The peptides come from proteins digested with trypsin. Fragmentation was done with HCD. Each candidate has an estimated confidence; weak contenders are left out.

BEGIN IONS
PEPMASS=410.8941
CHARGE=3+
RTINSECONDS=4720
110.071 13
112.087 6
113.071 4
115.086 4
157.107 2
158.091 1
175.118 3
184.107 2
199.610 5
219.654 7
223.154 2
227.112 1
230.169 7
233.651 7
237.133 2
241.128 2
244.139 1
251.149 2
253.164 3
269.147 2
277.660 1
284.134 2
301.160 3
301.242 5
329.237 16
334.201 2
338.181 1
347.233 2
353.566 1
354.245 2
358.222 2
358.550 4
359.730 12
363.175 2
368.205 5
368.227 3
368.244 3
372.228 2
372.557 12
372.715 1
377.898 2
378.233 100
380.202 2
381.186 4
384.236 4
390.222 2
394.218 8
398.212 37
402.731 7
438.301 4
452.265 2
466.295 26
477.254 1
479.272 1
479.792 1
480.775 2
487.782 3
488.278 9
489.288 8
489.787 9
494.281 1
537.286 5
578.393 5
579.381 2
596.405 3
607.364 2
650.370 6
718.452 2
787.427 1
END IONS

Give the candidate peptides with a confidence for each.
#1 [TMT6plex]-VHLRPGS[Phospho]R (99%)

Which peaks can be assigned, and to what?
110.071: imm(H), 112.087: imm(R-NH3), 157.107: y1-H2O, 158.091: y1-NH3, 175.118: y1, 199.610: y4-H3PO4++, 223.154: HL-CO internal, 230.169: cleaved tag, 233.651: b2++, 244.139: y2-H3PO4, 251.149: HL internal, 277.660: y5-H3PO4++, 301.160: y3-H3PO4, 301.242: a1, 329.237: b1, 334.201: y6-H3PO4++, 359.730: b4-NH3++, 368.244: b4++, 378.233: p-H3PO4+++, 398.212: y4-H3PO4, 402.731: y7-H3PO4++, 438.301: a2, 466.295: b2, 479.792: b7-H3PO4++, 579.381: b3, 718.452: b4-NH3

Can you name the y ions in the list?
y1.

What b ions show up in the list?
b1, b2, b3 and b4.

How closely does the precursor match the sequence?
The theoretical value, m/z 410.8938, yields a relative error of +0.6 ppm.